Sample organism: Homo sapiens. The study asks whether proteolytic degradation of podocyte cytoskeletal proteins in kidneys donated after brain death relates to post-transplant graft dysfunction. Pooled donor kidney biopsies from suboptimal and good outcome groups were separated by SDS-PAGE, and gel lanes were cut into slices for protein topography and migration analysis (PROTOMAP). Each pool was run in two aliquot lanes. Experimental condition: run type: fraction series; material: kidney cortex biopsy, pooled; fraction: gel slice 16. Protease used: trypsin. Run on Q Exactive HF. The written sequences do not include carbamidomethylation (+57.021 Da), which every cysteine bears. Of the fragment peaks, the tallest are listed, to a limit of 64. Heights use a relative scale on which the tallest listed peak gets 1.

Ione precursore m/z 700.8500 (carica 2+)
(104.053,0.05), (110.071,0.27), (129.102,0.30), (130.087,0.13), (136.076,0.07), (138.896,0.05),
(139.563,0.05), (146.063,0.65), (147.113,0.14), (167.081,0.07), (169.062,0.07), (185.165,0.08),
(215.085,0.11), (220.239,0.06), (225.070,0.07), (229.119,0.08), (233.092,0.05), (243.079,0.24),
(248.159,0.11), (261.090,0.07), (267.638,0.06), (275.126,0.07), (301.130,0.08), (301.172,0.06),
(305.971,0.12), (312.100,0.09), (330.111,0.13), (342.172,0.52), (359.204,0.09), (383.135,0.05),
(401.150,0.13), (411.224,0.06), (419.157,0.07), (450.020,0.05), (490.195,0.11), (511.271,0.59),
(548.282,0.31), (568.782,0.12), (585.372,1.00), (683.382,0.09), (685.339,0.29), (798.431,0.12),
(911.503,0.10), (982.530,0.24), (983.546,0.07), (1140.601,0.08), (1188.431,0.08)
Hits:
1. (+42.01)-MSSAALIHHYTK: fairly confident, 85%
2. none of these: doubtful, 15%
Molecular formula: C62H97N17O18S
Calculated mass: 1399.6918 Da
Share of listed intensity explained: 52%
Bonds covered: 9 of 11
Protein: 4-hydroxy-2-oxoglutarate aldolase, mitochondrial (HOGA1, Q86XE5)
Protein positions: 145-156
Protein's organism: Homo sapiens
Labelled peaks:
mz,ion
104.053,imm M
110.071,imm H
129.102,y1-H2O
130.087,y1-NH3
136.076,imm Y
146.063,a1
147.113,y1
233.092,a2
243.079,b2-H2O
248.159,y2
261.090,b2
275.126,HH internal
301.130,HY internal
330.111,b3-H2O
401.150,b4-H2O
411.224,y3
419.157,b4
490.195,b5
548.282,y4
685.339,y5
798.431,y6
911.503,y7
982.530,y8
1140.601,y10